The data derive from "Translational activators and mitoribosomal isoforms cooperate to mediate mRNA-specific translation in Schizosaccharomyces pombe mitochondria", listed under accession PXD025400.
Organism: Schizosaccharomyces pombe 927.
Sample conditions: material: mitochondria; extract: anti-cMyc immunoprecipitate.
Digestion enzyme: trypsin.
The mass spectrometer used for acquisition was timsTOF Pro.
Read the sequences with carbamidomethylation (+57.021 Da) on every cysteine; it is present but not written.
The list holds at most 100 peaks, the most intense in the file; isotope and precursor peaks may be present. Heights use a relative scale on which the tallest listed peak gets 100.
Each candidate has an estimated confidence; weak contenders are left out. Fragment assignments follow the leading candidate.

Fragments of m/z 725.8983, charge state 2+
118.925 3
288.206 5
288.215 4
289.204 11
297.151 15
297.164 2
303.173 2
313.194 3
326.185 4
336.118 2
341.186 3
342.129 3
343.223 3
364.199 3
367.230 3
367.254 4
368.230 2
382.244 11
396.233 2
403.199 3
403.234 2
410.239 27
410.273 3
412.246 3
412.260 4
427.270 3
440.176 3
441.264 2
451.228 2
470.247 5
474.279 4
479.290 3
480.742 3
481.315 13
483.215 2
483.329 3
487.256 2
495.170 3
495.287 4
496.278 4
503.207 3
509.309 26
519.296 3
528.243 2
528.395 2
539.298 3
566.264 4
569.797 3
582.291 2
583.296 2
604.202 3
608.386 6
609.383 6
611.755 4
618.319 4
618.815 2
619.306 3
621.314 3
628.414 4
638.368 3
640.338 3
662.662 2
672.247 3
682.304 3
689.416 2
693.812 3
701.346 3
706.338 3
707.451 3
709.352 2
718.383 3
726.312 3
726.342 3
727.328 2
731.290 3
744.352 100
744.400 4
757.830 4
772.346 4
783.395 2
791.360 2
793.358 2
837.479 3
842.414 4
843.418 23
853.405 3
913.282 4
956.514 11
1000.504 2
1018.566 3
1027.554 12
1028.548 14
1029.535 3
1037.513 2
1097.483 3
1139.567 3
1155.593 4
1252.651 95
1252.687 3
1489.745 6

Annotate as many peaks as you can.
288.206 [y(2)]; 403.234 [y(3)]; 412.260 [internal QALV]; 470.247 [y(8)-17^2]; 495.287 [b(5)]; 509.309 [internal PQALV]; 569.797 [y(10)-17^2]; 608.386 [b(6)]; 618.319 [y(11)-17^2]; 618.815 [y(11)-17^2 13C]; 707.451 [b(7)]; 744.352 [y(6)]; 843.418 [y(7)]; 956.514 [y(8)]; 1027.554 [y(9)]; 1155.593 [y(10)]; 1252.651 [y(11)]

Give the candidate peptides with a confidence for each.
VVPQALVPEDDIR
Match probability: 99%

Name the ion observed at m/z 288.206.
m/z 288.206 is assigned as y(2), that is, the last 2 residues (IR), charge 1+.

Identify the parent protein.
Uncharacterized serine-rich protein C18E5.07 (SPBC18E5.07, O94497), residues 55 to 67.